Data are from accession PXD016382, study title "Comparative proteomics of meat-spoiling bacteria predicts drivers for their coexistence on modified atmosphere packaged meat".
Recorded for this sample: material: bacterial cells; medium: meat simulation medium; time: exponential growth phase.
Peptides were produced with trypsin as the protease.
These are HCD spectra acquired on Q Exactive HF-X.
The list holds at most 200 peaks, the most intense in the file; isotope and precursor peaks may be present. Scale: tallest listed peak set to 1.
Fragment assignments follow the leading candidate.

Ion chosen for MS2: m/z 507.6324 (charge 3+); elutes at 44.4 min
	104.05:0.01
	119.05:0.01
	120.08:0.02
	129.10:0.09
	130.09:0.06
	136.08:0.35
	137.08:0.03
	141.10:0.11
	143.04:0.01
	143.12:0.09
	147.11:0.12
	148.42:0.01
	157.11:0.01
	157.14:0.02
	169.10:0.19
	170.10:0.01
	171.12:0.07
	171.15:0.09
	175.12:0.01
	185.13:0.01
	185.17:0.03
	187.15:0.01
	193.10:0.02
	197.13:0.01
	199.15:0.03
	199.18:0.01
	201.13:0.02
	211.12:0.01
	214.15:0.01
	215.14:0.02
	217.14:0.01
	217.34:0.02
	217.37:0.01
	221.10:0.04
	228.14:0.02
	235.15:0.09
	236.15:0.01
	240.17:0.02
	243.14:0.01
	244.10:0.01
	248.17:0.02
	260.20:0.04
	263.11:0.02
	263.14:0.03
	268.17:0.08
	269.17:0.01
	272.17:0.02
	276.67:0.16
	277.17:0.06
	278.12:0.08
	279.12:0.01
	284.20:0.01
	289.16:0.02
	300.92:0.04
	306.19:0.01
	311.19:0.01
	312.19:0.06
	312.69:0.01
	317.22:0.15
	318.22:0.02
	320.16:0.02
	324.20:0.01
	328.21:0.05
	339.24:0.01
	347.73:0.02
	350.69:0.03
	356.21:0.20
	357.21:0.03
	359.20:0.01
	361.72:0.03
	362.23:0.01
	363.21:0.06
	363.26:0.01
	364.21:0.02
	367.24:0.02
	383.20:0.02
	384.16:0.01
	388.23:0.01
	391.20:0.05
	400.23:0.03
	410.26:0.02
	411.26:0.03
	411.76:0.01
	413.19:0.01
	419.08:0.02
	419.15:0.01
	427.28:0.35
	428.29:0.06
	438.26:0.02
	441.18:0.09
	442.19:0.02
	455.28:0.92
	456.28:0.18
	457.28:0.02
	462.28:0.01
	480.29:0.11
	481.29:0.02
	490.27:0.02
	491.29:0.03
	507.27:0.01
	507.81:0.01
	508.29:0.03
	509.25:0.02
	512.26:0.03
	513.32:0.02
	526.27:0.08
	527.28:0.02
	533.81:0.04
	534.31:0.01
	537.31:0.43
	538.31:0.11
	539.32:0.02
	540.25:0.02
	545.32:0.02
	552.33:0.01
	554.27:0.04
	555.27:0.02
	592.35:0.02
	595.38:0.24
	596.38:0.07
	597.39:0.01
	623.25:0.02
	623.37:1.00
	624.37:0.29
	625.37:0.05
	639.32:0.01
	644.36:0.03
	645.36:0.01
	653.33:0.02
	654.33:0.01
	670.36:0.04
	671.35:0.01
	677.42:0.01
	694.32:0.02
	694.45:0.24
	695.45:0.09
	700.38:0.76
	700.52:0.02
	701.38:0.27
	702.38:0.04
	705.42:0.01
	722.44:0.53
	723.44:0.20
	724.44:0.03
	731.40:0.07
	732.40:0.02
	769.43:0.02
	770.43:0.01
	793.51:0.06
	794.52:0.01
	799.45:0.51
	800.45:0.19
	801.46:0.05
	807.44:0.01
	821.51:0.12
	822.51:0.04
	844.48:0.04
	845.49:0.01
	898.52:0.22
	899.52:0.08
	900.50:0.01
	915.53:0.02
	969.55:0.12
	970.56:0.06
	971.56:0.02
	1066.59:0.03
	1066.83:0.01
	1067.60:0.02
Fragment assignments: y1 = 147.11, y2 = 260.20, y3 = 317.22, y4 = 480.29, y5 = 537.31, y6 = 700.38, y6(2+) = 350.69, y7 = 799.45, y8 = 898.52, y9 = 969.55, y10(2+) = 533.81, b4 = 356.21, b5 = 455.28, b5(2+) = 228.14, b6 = 552.33, b6(2+) = 276.67, b7 = 623.37, b7(2+) = 312.19, b8 = 722.44, b8(2+) = 361.72, b9 = 821.51, b9(2+) = 411.26, y1-18 = 129.10, y1-17 = 130.09, y4-18 = 462.28, b2-17 = 211.12, b5-17 = 438.26, b8-17 = 705.42, a4 = 328.21, a5 = 427.28, a7 = 595.38, a8 = 694.45, a9 = 793.51, internal PA-28 = 141.10, internal AV-28 = 143.12, internal PA = 169.10, internal AV = 171.12, internal VV-28 = 171.15, internal YG-28 = 193.10, internal VP = 197.13, internal VV = 199.15, internal YG = 221.10, internal VY-28 = 235.15, internal VY = 263.14, internal AVP = 268.17, internal GYG = 278.12, internal VYG = 320.16, internal VPAV = 367.24, internal YGY = 384.16, internal GYGI = 391.20, internal YGYG = 441.18, imm. Y = 136.08, imm. Y+i = 137.08, internal PA+i = 170.10, internal VY-28+i = 236.15, internal AVP+i = 269.17, b6(2+)+i = 277.17, b7(2+)+i = 312.69, y3+i = 318.22, b4+i = 357.21, b8(2+)+i = 362.23, b9(2+)+i = 411.76, a5+i = 428.29, internal YGYG+i = 442.19, b5+i = 456.28, b5+2i = 457.28, y4+i = 481.29, y10(2+)+i = 534.31, y5+i = 538.31, y5+2i = 539.32, a7+i = 596.38, a7+2i = 597.39, b7+i = 624.37, a8+i = 695.45, y6+i = 701.38, y6+2i = 702.38, b8+i = 723.44, a9+i = 794.52, y7+i = 800.45, y7+2i = 801.46, b9+i = 822.51, y8+i = 899.52, y9+i = 970.56, y9+2i = 971.56
Rank 1: RAGAVPAVVYGYGIK
Assignment confidence: 99%
Close rivals: none found
Molecular formula: C71H113N19O18
Theoretical neutral mass: 1519.8511 Da
Mass error: +15.9 ppm
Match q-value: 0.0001
Source protein: Large ribosomal subunit protein bL25 (ctc, A0A1D2L6R4)
Precursor neutral mass: 1519.875 Da